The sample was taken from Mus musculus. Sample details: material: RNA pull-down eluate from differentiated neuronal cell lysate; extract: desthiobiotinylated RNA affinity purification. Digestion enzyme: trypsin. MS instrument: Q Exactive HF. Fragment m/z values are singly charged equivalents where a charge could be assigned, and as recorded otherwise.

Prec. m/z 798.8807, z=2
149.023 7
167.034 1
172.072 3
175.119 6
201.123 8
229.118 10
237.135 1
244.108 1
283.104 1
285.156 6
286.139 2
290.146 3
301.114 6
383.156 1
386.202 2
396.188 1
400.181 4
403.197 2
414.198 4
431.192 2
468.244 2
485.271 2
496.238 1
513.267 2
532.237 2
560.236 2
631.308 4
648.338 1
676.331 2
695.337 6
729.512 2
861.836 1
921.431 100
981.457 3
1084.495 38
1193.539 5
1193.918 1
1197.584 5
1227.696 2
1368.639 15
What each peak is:
| m/z | ion |
|---|---|
| 175.119 | y1 |
| 290.146 | y2 |
| 695.337 | y5 |
| 921.431 | y7 |
| 1084.495 | y8 |
| 1197.584 | y9 |
| 1368.639 | y11 |
| 229.118 | b2 |
| 286.139 | b3 |
| 400.181 | b4 |
| 513.267 | b5 |
| 676.331 | b6 |
| 383.156 | b4-NH3 |
| 496.238 | b5-NH3 |
| 201.123 | a2 |
| 485.271 | a5 |
| 648.338 | a6 |
| 172.072 | int(GN) |
| 283.104 | int(EGN-H2O) |
| 285.156 | int(GNL) |
| 301.114 | int(EGN) |
| 414.198 | int(EGNL) |
Match: VEGNLYPEYLEDR, 99%
Mods: none | Error: +0.1 ppm | Intensity explained: 84% | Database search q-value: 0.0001 | Order not fixed by the main ion series: V1-E2, P7-E8, Y9-E11